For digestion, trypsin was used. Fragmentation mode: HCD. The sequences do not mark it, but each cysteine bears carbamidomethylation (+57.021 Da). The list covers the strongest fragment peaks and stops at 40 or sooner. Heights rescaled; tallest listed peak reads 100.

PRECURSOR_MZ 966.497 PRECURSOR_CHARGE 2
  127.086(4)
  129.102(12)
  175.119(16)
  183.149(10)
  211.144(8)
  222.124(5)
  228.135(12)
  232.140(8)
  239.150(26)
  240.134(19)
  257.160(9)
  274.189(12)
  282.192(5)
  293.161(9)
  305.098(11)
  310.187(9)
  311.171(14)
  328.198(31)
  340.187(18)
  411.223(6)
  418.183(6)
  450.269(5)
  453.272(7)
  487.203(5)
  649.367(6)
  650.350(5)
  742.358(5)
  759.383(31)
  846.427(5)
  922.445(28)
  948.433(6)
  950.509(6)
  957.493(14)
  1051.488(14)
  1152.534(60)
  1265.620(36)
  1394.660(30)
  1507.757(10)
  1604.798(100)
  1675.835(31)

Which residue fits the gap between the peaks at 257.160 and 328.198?
The step is 71.038; alanine (A) has residue mass 71.037 and matches it.

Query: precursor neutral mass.
1930.979 Da, i.e. (m/z − 1.00728) × 2.

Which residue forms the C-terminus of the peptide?
That is arginine (R).

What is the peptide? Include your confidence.
#1 QKAPLEITEYPCVEVR	very strong

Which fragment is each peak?
175.119 y1 | 274.189 y2 | 759.383 y6 | 922.445 y7 | 1051.488 y8 | 1152.534 y9 | 1265.620 y10 | 1394.660 y11 | 1507.757 y12 | 1604.798 y13 | 1675.835 y14 | 257.160 b2 | 328.198 b3 | 742.358 y6-NH3 | 239.150 b2-H2O | 240.134 b2-NH3 | 310.187 b3-H2O | 311.171 b3-NH3 | 649.367 b6-H2O | 650.350 b6-NH3 | 957.493 prec-H2O^2+ | 183.149 internal PL-CO | 211.144 internal PL | 340.187 internal PLE | 411.223 internal APLE | 453.272 internal PLEI